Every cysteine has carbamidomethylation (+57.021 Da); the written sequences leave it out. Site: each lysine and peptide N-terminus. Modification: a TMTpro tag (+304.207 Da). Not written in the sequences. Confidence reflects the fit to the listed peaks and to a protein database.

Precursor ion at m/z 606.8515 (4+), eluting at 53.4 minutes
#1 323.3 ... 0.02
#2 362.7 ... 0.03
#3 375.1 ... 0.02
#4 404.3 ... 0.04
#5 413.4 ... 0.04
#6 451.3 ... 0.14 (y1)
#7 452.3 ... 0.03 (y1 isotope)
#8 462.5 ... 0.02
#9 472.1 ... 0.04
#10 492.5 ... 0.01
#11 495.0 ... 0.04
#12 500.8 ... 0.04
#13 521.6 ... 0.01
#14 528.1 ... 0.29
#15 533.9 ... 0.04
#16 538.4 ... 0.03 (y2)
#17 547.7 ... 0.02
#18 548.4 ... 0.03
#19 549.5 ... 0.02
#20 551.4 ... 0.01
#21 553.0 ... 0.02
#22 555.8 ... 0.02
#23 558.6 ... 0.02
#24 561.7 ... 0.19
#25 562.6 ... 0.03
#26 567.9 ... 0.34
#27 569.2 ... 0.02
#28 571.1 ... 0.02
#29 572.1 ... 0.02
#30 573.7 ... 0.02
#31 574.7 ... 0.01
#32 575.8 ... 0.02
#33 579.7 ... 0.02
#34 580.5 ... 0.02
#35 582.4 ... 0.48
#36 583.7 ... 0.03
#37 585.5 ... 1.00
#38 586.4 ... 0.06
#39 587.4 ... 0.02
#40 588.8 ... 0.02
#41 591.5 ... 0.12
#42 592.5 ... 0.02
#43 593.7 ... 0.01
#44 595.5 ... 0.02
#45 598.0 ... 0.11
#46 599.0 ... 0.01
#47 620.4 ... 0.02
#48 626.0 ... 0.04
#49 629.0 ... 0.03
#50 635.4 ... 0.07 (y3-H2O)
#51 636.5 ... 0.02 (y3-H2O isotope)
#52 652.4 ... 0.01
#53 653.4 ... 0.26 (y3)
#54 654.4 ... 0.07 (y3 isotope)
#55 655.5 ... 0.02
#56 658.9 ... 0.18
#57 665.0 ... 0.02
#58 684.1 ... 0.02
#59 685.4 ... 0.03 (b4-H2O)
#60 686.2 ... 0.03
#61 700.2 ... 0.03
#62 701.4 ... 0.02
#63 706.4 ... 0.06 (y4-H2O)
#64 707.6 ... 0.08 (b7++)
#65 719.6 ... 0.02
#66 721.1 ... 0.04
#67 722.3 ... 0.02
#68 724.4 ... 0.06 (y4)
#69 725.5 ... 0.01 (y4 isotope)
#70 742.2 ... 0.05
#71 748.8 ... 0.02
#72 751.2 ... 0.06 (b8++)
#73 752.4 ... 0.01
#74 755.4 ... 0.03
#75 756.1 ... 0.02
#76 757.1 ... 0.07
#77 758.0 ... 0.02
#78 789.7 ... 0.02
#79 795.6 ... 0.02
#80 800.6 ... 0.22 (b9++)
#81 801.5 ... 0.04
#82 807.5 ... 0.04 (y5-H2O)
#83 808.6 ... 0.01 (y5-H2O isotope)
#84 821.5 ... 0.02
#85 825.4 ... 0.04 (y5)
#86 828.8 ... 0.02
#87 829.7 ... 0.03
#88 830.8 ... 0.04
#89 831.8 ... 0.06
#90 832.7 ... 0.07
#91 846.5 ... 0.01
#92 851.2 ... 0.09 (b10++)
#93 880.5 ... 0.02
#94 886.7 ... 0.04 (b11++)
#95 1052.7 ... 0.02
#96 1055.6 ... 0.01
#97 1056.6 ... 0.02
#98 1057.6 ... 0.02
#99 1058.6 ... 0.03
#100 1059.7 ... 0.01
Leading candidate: IVADKDYSVTAN[+0.9840]SK 98%
Molecular formula: C89[13C]21H181N19[15N]6O34
Calculated mass: 2423.3729 Da
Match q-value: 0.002
Organism: Homo sapiens
Residues the ladder does not order: I1-Y7

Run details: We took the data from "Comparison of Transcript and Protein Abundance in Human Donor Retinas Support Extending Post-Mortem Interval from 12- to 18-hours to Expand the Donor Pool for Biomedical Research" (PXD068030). Species sampled: Homo sapiens. Experimental condition: material: retina (macular punch inferior to fovea); mixed in multiplex: post-mortem interval 12 h and 18 h, 7 donors; fraction: high pH fraction 28% acetonitrile. Cleavage enzyme: trypsin. Precursors were fragmented using CID; instrument: Orbitrap Eclipse. Expect fragment mass errors of up to 0.5 m/z.